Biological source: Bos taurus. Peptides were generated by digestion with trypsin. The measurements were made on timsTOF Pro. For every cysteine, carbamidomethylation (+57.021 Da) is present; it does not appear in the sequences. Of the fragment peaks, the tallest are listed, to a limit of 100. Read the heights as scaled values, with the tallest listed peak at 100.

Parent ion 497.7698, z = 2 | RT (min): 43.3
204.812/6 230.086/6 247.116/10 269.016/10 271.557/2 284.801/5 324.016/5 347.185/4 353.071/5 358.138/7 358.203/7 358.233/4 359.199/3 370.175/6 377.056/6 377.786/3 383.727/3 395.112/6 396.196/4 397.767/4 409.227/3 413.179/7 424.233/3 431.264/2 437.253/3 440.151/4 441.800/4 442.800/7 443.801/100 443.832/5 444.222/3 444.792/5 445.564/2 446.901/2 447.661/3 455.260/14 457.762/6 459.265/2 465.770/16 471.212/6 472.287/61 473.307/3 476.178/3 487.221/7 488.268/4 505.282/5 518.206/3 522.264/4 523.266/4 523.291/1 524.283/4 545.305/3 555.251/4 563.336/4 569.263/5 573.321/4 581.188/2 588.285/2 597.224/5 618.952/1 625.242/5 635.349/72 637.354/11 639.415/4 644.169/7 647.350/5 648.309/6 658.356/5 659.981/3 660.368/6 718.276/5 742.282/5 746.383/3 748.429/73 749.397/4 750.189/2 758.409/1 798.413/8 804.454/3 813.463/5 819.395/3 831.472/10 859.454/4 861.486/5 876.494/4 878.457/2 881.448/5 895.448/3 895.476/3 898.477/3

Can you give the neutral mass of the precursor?
In daltons, 993.525, from (m/z − 1.00728) × 2.

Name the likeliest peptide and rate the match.
VM(+15.99)LYPSRI [99%]

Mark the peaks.
472.287 → y4
635.349 → y5
748.429 → y6
895.476 → y7
523.266 → b4
358.203 → y3-NH3
455.260 → y4-NH3
831.472 → y7-CH4SO
878.457 → y7-NH3
465.770 → prec-CH4SO^2

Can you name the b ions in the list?
b4.

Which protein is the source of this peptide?
Large ribosomal subunit protein eL33 (RPL35A, Q56JY1), residues 103 to 110 (other genes whose proteins hold it: 1).